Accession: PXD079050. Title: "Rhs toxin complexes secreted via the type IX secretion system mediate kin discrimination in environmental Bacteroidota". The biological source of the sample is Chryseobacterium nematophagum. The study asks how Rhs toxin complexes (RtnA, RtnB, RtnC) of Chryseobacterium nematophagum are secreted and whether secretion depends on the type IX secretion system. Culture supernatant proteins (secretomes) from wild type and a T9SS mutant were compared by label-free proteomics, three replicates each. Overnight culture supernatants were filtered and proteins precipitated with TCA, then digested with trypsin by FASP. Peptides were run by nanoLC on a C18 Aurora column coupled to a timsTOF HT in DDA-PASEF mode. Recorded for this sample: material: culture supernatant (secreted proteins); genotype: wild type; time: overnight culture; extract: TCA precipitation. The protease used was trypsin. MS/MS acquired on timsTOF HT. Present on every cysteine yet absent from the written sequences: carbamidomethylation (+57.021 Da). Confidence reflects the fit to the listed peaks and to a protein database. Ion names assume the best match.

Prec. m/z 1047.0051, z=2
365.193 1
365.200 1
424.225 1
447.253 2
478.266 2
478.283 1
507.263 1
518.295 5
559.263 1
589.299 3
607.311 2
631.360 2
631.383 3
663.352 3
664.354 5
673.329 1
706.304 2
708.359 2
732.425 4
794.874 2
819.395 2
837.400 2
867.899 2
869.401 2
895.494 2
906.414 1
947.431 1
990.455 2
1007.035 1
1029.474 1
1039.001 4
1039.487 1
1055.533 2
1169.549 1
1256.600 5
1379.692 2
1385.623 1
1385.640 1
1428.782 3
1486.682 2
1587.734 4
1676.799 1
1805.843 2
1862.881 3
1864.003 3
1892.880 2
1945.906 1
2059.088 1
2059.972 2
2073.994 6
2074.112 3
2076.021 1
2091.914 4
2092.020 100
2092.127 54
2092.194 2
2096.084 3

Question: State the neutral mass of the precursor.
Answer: It comes to 2091.996 Da, via (m/z − 1.00728) × 2.

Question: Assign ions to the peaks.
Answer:
- y4, 447.253
- y5, 518.295
- y6, 631.383
- y7, 732.425
- y8, 895.494
- y9, 1055.533
- y10, 1169.549
- y11, 1256.600
- y12, 1385.640
- y13, 1486.682
- y14, 1587.734
- y15++, 867.899
- y16, 1805.843
- y17, 1892.880
- y18++, 990.455
- b6, 607.311
- b7, 708.359
- b8, 837.400
- b6-H2O, 589.299
- b8-H2O, 819.395
- b9-H2O, 906.414

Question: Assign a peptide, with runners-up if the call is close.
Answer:
1. ISSAFTTESNCYTLANVSK 0.99

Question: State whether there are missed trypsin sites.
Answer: No missed cleavages.

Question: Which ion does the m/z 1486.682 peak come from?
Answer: The annotation at m/z 1486.682 is y13, which stands for the last 13 residues (TESNCYTLANVSK), charge 1+.

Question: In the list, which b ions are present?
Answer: b6, b7 and b8.

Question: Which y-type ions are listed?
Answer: y4, y5, y6, y7, y8, y9, y10, y11, y12, y13, y14, y15, y16, y17 and y18.